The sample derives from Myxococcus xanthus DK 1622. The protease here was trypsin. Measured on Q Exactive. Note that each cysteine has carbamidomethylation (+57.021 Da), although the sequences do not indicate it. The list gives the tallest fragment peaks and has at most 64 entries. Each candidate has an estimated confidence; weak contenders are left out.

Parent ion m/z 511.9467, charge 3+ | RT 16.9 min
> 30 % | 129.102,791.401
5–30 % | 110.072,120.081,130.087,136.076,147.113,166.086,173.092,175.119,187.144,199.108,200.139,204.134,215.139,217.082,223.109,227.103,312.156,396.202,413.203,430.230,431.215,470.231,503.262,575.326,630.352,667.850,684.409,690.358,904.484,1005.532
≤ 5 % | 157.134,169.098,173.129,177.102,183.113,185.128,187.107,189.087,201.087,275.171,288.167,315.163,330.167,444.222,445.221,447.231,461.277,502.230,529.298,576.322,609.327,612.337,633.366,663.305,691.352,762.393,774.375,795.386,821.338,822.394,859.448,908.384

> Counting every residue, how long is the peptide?
Its length is 14 residues.

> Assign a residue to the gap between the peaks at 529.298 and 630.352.
The spacing comes out at 101.054. That corresponds to threonine (T), residue mass 101.048.

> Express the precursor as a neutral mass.
Evaluating 3 × (m/z − 1.00728) gives 1532.818 Da.

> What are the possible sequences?
AKDTLTITDNRTGK [secure, 99%]

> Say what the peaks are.
  129.102 y1-H2O
  130.087 y1-NH3
  147.113 y1
  183.113 b2-NH3
  187.107 y2-NH3
  200.139 b2
  204.134 y2
  288.167 y5²⁺
  312.156 internal DTL-H2O
  315.163 b3
  330.167 internal DTL
  396.202 y7²⁺
  431.215 internal DTLT
  529.298 b5
  575.326 y5
  612.337 b6-H2O
  630.352 b6
  667.850 y12²⁺
  690.358 y6
  774.375 y7-NH3
  791.401 y7
  904.484 y8
  1005.532 y9

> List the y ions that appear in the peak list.
y1, y2, y5, y6, y7, y8, y9 and y12.

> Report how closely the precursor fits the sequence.
Computed m/z 511.9459, giving +1.6 ppm error.

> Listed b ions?
b2, b3, b5 and b6.

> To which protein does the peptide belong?
Citrate synthase (gltA, Q1D6L0), residues 2 to 15.